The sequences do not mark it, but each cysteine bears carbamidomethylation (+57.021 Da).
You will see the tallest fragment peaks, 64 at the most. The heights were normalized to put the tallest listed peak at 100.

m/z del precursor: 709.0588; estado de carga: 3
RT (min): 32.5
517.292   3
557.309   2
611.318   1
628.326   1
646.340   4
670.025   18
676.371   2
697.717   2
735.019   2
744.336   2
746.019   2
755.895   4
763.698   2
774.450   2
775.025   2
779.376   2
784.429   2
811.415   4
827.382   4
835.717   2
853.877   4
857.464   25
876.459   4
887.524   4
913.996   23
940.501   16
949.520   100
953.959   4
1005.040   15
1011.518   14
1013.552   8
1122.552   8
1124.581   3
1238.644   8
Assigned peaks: 517.292 (y4), 611.318 (b11-NH3++), 628.326 (b6), 646.340 (y5), 676.371 (b12++), 774.450 (y6), 784.429 (b7), 857.464 (y14++), 887.524 (y7), 913.996 (y15++), 940.501 (y16-H2O++), 949.520 (y16++), 1005.040 (y17-NH3++), 1013.552 (y17++), 1238.644 (b11)
Putative peptide: VQALSERLPEDIKEEIQK
Estimated probability: 0.99
Mods: none; Precursor mass error: +5.6 ppm; Share of listed intensity explained: 72%; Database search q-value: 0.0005; Measured neutral mass: 2124.155 Da; Order not fixed by the main ion series: S5-E6, L8-D11, E15-K18

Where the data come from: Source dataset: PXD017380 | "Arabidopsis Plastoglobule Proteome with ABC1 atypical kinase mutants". The sample was obtained from Arabidopsis thaliana. The sample: strain: Col-0; time: 2.5 weeks growth; medium: soil, 16 hour photoperiod. Enzyme: trypsin. Recorded on Q Exactive.